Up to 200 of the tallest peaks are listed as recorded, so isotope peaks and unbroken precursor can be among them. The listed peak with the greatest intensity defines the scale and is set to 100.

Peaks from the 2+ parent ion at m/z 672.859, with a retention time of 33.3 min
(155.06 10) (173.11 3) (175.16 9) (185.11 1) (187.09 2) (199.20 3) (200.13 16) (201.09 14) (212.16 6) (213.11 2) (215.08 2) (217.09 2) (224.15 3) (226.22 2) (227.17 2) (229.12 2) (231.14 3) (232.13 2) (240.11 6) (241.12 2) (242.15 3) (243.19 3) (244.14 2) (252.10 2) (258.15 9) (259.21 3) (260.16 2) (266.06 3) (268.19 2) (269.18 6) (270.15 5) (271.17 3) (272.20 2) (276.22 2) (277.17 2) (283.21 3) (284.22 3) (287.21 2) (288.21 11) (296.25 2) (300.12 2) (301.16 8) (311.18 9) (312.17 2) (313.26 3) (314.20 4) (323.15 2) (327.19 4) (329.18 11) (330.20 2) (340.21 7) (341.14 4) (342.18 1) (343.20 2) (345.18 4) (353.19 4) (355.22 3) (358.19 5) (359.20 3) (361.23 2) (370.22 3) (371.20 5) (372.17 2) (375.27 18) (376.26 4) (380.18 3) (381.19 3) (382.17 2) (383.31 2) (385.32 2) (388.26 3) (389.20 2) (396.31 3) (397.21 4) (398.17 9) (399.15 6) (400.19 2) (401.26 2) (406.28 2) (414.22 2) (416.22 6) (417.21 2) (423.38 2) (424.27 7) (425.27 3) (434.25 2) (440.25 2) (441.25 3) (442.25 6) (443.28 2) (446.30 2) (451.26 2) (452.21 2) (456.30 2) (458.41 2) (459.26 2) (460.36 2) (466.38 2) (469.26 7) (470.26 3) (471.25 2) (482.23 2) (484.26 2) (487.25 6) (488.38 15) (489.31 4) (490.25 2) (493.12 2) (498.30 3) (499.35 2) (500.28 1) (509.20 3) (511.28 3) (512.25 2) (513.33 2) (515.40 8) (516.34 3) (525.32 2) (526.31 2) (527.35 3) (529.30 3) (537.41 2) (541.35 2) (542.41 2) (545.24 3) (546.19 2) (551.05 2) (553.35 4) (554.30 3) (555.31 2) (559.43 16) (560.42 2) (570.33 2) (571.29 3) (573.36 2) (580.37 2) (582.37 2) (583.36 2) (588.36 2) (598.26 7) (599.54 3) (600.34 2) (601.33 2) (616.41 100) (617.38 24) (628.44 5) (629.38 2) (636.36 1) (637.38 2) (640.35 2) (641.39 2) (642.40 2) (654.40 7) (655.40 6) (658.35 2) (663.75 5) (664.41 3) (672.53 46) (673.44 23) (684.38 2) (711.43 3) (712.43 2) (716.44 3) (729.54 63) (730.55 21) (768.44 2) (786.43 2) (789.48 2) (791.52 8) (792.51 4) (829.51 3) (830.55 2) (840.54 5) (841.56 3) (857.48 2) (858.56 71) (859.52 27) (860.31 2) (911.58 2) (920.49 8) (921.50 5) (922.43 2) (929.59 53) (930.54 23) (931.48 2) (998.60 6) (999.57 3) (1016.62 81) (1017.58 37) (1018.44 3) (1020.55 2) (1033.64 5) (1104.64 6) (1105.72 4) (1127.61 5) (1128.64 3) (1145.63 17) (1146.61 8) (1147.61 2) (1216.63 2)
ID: AGAESAELGAISLR (firm, 99%)
Mods: none; Molecular formula: C56H97N17O21; Share of listed intensity explained: 57%; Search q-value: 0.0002
Fragment assignments: 175.16 -> y1+, 288.21 -> y2+, 375.27 -> y3+, 488.38 -> y4+, 559.43 -> y5+, 616.41 -> y6+, 729.54 -> y7+, 858.56 -> y8+, 929.59 -> y9+, 1016.62 -> y10+, 1145.63 -> y11+, 200.13 -> b3+, 329.18 -> b4+, 416.22 -> b5+, 487.25 -> b6+, 541.35 -> y5-H2O+, 840.54 -> y8-H2O+, 998.60 -> y10-H2O+, 1127.61 -> y11-H2O+, 311.18 -> b4-H2O+, 398.17 -> b5-H2O+, 469.26 -> b6-H2O+, 598.26 -> b7-H2O+, 301.16 -> a4+, 388.26 -> a5+, 459.26 -> a6+, 376.26 -> y3+ M+1, 417.21 -> b5+ M+1, 470.26 -> b6-H2O+ M+1, 489.31 -> y4+ M+1, 560.42 -> y5+ M+1, 617.38 -> y6+ M+1, 730.55 -> y7+ M+1, 859.52 -> y8+ M+1, 930.54 -> y9+ M+1, 1017.58 -> y10+ M+1, 1146.61 -> y11+ M+1

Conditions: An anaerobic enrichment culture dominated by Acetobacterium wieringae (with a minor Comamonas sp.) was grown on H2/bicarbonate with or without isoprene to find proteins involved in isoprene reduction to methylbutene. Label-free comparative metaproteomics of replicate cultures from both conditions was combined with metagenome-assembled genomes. The sample: organism: enrichment culture (Acetobacterium wieringae and Comamonas sp.); material: cells; medium: H2/bicarbonate minimal medium; treatment: no isoprene; time: 10 days. Enzymatic digestion was performed using trypsin. Instrument: Orbitrap Fusion Lumos; fragmentation: HCD. Low-resolution MS/MS; allow 0.5 m/z on fragment masses.